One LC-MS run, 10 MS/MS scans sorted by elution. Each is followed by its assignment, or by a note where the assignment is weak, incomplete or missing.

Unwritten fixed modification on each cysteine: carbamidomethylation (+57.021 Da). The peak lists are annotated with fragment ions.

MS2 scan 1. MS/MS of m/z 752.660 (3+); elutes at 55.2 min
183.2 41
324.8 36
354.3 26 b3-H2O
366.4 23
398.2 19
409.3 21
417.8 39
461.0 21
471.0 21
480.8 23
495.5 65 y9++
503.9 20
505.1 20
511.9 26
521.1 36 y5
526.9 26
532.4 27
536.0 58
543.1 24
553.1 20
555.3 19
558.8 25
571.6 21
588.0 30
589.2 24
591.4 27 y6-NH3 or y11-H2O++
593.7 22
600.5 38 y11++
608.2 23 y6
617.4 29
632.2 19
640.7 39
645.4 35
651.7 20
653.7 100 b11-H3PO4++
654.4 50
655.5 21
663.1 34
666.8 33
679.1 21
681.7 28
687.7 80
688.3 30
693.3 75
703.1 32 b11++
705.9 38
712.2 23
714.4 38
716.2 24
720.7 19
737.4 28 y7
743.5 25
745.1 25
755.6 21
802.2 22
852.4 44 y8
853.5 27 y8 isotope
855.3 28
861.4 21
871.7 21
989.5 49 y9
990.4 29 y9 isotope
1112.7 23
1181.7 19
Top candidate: RNTSHS(+79.97)IT(+79.97)PIHDESTSASR
Est. probability: 25%
Next best: RNTS(+79.97)HS(+79.97)ITPIHDESTSASR (prob. 15%); RNTS(+79.97)HSIT(+79.97)PIHDESTSASR (prob. 15%); RNT(+79.97)SHS(+79.97)ITPIHDESTSASR (prob. 10%)
Too few site-determining ions to place the modification firmly.
Neutral mass: 2254.958 Da

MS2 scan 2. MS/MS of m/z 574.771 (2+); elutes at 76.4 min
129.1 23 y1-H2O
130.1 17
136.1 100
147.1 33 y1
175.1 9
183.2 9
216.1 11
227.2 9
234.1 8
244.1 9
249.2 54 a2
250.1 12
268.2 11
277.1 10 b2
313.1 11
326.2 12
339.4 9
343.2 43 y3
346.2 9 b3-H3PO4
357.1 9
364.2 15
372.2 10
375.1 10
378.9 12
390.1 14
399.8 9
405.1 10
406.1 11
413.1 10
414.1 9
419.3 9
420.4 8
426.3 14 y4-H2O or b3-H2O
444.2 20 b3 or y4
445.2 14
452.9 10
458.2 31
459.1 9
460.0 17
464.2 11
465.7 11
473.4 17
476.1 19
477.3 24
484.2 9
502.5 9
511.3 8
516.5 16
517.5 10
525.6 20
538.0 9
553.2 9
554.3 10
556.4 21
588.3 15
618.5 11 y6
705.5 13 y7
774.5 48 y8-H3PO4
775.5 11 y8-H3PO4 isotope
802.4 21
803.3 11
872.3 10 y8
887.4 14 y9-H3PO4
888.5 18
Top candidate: YLS(+79.97)SSSTPVK
Est. probability: 70%
Next best: YLSS(+79.97)SSTPVK (prob. 15%)
Too few site-determining ions to place the modification firmly.
Species: Saccharomyces cerevisiae
Neutral mass: 1147.527 Da

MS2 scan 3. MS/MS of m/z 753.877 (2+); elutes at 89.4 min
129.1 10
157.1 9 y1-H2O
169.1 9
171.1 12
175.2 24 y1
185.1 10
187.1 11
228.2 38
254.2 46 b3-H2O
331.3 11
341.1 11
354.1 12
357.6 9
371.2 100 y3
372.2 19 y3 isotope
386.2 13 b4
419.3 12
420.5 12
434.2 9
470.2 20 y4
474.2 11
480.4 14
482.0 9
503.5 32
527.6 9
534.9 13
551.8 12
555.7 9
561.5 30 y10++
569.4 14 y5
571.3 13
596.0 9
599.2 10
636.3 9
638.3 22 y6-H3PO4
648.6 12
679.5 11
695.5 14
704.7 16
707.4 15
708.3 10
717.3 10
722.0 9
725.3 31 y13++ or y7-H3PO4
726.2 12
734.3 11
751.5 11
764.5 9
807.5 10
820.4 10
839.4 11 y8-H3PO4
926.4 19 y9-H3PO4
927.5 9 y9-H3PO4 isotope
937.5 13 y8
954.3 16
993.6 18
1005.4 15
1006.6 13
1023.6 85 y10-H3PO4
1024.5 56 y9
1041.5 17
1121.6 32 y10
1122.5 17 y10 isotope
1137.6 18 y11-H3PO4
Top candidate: GTINPSNSS(+79.97)VVPVR
Est. probability: 80%
Next best: GTINPSNS(+79.97)SVVPVR (prob. 20%)
Too few site-determining ions to place the modification firmly.
Species: Saccharomyces cerevisiae
Neutral mass: 1505.739 Da

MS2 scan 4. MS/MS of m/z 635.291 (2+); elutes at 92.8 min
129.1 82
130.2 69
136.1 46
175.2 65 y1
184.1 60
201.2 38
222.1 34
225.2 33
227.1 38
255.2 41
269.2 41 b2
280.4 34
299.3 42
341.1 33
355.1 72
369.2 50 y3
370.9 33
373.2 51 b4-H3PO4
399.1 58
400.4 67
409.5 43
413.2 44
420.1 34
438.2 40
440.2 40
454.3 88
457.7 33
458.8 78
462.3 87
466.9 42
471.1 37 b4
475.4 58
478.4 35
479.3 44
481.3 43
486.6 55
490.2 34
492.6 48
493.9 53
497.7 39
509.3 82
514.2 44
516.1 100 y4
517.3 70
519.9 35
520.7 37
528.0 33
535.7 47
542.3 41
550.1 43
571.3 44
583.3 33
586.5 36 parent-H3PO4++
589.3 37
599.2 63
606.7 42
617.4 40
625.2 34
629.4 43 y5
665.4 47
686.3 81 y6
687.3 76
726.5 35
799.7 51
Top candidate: TS(+79.97)SDLGIFGHR
Est. probability: 45%
Next best: TSS(+79.97)DLGIFGHR (prob. 40%); T(+79.97)SSDLGIFGHR (prob. 15%)
Too few site-determining ions to place the modification firmly.
Species: Saccharomyces cerevisiae
Neutral mass: 1268.567 Da

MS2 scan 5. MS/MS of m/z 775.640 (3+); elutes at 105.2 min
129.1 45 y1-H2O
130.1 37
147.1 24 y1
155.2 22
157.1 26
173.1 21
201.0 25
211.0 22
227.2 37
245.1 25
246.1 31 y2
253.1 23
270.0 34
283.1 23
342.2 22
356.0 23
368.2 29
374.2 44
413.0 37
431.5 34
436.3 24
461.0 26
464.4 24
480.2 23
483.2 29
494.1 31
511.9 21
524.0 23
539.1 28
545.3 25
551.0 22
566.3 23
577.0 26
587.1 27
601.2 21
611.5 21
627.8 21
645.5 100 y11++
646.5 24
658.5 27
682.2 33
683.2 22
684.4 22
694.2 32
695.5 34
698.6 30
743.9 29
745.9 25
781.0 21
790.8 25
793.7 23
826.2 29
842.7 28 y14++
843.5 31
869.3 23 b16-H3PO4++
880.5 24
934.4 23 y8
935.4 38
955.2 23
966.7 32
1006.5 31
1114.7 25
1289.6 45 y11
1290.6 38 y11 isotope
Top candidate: GTS(+79.97)DSLDS(+79.97)IPEEYSHGDEVK
Est. probability: 30%
Next best: GT(+79.97)SDSLDS(+79.97)IPEEYSHGDEVK (prob. 30%); GTSDS(+79.97)LDS(+79.97)IPEEYSHGDEVK (prob. 20%)
Too few site-determining ions to place the modification firmly.
Species: Saccharomyces cerevisiae
Neutral mass: 2323.898 Da

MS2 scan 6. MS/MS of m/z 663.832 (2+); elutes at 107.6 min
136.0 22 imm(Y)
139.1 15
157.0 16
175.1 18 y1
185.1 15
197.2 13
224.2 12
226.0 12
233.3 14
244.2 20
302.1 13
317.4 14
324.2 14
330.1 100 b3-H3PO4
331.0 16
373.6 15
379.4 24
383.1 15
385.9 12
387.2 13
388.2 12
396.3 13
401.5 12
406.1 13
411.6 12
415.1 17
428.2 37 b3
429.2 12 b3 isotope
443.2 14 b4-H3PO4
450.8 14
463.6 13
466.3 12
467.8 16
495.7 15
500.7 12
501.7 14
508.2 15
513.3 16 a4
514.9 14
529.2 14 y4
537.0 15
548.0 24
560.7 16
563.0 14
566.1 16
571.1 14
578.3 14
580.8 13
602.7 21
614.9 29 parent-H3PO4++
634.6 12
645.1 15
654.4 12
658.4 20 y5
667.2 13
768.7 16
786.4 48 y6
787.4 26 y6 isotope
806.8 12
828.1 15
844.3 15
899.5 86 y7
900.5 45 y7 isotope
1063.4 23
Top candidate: S(+79.97)PYLQEQLIR
Est. probability: 90%
Next best: SPY(+79.97)LQEQLIR (prob. 10%)
Too few site-determining ions to place the modification firmly.
Chemical formula: C56H92N15O20P
Matched intensity: 40%
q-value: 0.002
Species: Saccharomyces cerevisiae
Neutral mass: 1325.649 Da
Residues the ladder does not order: S1-Y3, Q7-I9

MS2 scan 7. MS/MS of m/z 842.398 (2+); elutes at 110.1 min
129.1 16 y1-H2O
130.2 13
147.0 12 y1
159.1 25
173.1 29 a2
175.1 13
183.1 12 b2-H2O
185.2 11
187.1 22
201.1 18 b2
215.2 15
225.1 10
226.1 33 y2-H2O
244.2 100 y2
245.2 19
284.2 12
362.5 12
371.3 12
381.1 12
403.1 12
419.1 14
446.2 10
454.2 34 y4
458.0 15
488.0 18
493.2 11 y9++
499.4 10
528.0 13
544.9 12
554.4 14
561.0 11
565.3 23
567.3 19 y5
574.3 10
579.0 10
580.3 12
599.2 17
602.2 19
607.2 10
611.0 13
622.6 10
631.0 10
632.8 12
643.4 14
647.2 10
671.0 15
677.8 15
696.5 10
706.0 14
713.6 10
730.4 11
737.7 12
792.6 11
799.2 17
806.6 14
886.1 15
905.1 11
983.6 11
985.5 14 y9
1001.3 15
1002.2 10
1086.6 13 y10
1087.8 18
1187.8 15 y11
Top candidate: SIS(+79.97)ETTTDSDIPIPK
Est. probability: 70%
Next best: S(+79.97)ISETTTDSDIPIPK (prob. 15%); SISET(+79.97)TTDSDIPIPK (prob. 10%)
Too few site-determining ions to place the modification firmly.
Species: Saccharomyces cerevisiae
Neutral mass: 1682.781 Da

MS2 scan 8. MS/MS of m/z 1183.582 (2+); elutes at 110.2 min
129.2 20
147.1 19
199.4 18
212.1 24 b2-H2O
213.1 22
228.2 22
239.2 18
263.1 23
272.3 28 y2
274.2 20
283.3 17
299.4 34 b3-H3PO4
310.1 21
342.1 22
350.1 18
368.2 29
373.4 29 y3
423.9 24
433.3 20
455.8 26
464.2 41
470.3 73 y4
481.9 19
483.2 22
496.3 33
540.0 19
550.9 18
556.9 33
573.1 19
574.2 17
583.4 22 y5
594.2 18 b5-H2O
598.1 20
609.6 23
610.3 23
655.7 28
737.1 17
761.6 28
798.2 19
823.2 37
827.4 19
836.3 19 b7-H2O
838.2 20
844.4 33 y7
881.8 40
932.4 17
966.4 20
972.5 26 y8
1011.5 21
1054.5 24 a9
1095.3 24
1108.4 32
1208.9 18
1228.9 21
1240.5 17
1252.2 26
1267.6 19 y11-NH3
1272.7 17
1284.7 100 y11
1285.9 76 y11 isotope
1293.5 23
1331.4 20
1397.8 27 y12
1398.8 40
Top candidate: KTS(+79.97)QSLEDLPSQQNFIPTPR
Est. probability: 40%
Next best: KTSQS(+79.97)LEDLPSQQNFIPTPR (prob. 35%); KT(+79.97)SQSLEDLPSQQNFIPTPR (prob. 20%)
Too few site-determining ions to place the modification firmly.
Species: Saccharomyces cerevisiae
Neutral mass: 2365.149 Da

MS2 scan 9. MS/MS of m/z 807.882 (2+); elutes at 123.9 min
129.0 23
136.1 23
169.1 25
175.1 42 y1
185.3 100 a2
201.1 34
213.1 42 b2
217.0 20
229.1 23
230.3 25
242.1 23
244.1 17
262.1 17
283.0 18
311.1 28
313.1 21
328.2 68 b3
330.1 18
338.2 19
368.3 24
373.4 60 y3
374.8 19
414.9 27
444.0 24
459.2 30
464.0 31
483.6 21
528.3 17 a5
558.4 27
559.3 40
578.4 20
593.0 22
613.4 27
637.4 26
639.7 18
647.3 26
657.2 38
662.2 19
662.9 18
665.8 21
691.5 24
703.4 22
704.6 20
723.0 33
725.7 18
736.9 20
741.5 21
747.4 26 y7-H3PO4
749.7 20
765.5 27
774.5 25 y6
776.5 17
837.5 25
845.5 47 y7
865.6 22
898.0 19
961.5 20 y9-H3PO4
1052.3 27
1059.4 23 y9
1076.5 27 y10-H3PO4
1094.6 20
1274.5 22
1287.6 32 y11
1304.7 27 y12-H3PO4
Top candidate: LVDIDDVAFSS(+79.97)PTR
Est. probability: 90%
Next best: LVDIDDVAFS(+79.97)SPTR (prob. 10%)
Too few site-determining ions to place the modification firmly.
Chemical formula: C67H108N17O27P
Matched intensity: 32%
Species: Saccharomyces cerevisiae
Neutral mass: 1613.749 Da
Residues the ladder does not order: L1-V2, I4-D5, D6-V7, F9-S11, P12-T13

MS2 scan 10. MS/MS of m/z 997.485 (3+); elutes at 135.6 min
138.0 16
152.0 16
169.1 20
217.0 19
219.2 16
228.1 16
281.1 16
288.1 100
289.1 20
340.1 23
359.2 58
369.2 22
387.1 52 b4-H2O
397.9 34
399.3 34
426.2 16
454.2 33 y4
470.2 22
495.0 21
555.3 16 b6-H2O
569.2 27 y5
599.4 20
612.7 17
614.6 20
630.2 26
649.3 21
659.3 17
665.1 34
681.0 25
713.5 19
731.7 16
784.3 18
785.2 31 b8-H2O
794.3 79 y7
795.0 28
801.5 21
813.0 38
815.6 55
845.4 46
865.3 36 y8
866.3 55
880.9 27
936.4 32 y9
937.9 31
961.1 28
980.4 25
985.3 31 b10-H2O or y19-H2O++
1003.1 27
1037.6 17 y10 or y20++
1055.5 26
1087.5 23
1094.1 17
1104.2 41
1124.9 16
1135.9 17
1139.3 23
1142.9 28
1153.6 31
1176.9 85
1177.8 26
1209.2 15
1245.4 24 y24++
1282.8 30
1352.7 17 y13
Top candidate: AFSVPADDLSGQVAS(+79.97)LSLDTAAPQDHGLK
Est. probability: 40%
Next best: AFS(+79.97)VPADDLSGQVASLSLDTAAPQDHGLK (prob. 20%); AFSVPADDLSGQVASLS(+79.97)LDTAAPQDHGLK (prob. 15%); AFSVPADDLS(+79.97)GQVASLSLDTAAPQDHGLK (prob. 10%)
Too few site-determining ions to place the modification firmly.
Species: Saccharomyces cerevisiae
Neutral mass: 2989.433 Da

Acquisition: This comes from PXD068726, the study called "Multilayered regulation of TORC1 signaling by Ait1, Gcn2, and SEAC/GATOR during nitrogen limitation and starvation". Sample: Saccharomyces cerevisiae. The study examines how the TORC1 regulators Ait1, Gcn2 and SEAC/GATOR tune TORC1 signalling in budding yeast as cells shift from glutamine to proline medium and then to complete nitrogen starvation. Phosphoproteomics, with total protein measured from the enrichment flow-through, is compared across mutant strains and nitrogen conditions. The proteins were cleaved with trypsin. MS instrument: Orbitrap Fusion Lumos. Fragment tolerance: 0.5 m/z.